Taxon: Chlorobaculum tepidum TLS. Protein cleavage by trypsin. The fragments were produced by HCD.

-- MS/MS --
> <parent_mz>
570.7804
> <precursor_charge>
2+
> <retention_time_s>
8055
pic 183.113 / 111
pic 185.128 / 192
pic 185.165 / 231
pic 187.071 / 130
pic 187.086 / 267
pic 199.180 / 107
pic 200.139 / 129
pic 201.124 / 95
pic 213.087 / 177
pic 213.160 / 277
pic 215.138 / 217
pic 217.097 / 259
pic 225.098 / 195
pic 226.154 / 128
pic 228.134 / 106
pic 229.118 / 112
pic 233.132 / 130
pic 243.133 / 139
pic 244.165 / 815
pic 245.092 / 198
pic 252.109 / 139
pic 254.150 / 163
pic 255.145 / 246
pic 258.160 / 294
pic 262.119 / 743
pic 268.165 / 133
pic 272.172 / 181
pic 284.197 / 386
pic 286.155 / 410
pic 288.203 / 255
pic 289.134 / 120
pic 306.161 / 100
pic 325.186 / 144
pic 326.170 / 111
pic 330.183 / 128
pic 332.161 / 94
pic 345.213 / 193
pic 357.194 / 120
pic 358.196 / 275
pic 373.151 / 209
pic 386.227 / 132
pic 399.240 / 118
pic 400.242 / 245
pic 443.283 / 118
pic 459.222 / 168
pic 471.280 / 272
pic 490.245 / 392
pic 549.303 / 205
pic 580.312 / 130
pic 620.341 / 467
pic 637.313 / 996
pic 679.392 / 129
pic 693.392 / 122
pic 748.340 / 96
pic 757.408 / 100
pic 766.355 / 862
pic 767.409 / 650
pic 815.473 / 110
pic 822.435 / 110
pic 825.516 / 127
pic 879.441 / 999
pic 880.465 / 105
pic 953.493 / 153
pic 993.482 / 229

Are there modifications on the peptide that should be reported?
No modifications to list.

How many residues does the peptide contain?
Peptide length = 9 residues.

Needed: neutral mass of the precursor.
Mass (neutral) 1139.546 Da, computed as (m/z − 1.00728) × 2.

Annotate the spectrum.
272.17 = y2, 490.25 = y4, 637.31 = y5, 766.36 = y6, 879.44 = y7, 993.48 = y8, 262.12 = b2, 255.15 = y2-NH3, 748.34 = y6-H2O, 245.09 = b2-NH3, 357.19 = b3-H2O

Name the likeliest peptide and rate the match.
FNLEFSMPR (secure, 99%)
Likely interfering peptide: DAWFAGFTPK (2+, m/z 570.28): 187.07 = b2, 244.17 = y2, 345.21 = y3, 373.15 = b3, 549.30 = y5, 620.34 = y6, 767.41 = y7, 953.49 = y8